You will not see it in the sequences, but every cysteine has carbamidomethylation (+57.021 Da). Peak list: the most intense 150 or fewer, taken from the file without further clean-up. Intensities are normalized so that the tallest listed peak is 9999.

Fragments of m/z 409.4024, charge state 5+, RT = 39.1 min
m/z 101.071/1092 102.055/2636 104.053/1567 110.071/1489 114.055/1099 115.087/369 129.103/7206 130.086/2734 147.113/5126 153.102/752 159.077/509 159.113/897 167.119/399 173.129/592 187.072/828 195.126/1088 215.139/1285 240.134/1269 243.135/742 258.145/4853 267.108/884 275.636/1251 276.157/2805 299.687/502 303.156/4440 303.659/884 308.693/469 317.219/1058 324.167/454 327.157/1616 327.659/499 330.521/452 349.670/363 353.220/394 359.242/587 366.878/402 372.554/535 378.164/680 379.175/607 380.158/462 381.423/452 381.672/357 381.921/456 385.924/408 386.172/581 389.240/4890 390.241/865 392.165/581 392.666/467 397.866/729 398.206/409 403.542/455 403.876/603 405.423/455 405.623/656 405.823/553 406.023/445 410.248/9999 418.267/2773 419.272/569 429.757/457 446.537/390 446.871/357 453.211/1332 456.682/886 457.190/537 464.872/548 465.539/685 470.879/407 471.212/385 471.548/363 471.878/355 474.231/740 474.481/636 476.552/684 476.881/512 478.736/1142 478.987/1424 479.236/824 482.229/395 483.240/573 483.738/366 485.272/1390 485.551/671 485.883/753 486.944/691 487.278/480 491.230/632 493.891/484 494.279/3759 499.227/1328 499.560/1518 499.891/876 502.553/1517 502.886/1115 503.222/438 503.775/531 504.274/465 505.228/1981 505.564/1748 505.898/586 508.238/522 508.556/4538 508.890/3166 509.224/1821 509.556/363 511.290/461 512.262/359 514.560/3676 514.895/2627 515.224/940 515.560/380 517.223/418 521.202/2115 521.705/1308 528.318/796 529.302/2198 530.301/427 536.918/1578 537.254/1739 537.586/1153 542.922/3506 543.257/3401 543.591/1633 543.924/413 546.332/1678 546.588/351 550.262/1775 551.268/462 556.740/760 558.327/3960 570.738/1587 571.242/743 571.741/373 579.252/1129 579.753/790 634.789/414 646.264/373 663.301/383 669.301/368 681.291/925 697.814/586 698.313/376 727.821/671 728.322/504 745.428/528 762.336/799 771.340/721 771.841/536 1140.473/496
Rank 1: (+42.01)-AEHHEHEEVKGESLLEK
Certainty: very high, 99%
PTMs: acetylation on the N-terminus; Calculated monoisotopic mass: 2041.9705 Da; Share of listed intensity explained: 32%; Bonds covered: 15 of 16; Neutral mass: 2041.976 Da
Labelled peaks:
- imm(E), 102.055
- imm(H), 110.071
- b1, 114.055
- y1-H2O, 129.103
- y1-NH3, 130.086
- y1, 147.113
- y3++, 195.126
- y2-H2O, 258.145
- y2, 276.157
- b3, 380.158
- y3, 389.240
- y3 M+1, 390.241
- b6++, 392.165
- b6++ M+1, 392.666
- b7++, 456.682
- b12+++, 485.551
- b12+++ M+1, 485.883
- b13+++, 514.560
- b13+++ M+1, 514.895
- b13+++ M+2, 515.224
- b13+++ M+3, 515.560
- b4, 517.223
- b8++, 521.202
- b8++ M+1, 521.705
- b9++, 570.738
- b9++ M+1, 571.242
- b9++ M+2, 571.741
- b10++, 634.789
- b5, 646.264
- b11++, 663.301
- b12++, 727.821
- b12++ M+1, 728.322
- b13-H2O++, 762.336
- b13++, 771.340
- b13++ M+1, 771.841
- b9, 1140.473
Looks chimeric with: SVHEPMQTGLK, charge 3, m/z 409.54; its peaks: y3 317.219, b3 324.167, y4 418.267, b4 453.211, b5 550.262

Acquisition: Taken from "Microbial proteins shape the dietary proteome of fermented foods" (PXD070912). Sample details: material: tempeh; extract: SDS lysate, S-Trap tryptic peptides. The peptides come from proteins digested with trypsin. How were the spectra acquired? On Orbitrap Exploris 480, using HCD.